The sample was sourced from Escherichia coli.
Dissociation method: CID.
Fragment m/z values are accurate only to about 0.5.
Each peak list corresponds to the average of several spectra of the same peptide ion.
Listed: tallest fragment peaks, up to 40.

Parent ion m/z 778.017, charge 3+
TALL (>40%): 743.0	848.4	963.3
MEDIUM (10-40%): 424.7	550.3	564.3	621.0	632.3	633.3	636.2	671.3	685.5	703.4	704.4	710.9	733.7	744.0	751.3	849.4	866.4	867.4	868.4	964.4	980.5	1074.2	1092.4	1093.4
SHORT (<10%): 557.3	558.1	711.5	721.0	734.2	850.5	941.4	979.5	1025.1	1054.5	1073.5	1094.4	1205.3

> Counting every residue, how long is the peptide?
Residue count: 19.

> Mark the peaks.
424.7 [y7^2], 564.3 [b9^2], 621.0 [b10^2], 636.2 [y5], 685.5 [b11^2], 743.0 [b12^2], 751.3 [y6], 848.4 [y7], 849.4 [y7 isotope], 963.3 [y8], 964.4 [y8 isotope], 979.5 [b16^2], 1025.1 [y17^2], 1073.5 [y18^2], 1092.4 [y9], 1093.4 [y9 isotope], 1205.3 [y10]

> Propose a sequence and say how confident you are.
WPLAHM(+15.99)M(+15.99)DLLEDPDFNEAR - 0.98

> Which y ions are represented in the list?
y5, y6, y7, y8, y9, y10, y17 and y18.

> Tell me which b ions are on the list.
b9, b10, b11, b12 and b16.